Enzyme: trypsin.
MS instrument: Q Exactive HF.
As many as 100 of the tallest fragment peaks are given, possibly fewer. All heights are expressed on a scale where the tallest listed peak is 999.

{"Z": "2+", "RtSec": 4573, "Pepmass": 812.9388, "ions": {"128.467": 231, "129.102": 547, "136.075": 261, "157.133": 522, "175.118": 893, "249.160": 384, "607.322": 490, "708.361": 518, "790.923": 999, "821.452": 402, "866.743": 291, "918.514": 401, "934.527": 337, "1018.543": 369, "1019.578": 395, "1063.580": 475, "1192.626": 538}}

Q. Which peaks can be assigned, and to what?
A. 136.075 [imm Y], 175.118 [y1], 249.160 [a2], 607.322 [y5], 708.361 [y6], 821.452 [y7], 934.527 [y8], 1018.543 [b8], 1063.580 [y9], 1192.626 [y10]

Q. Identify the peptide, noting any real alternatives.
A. {"YLREELLTPYTAR": "99%"}

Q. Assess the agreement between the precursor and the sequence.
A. The calculated m/z equals 812.9383; accordingly, the error equals +0.6 ppm.

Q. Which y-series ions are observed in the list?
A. y1, y5, y6, y7, y8, y9 and y10.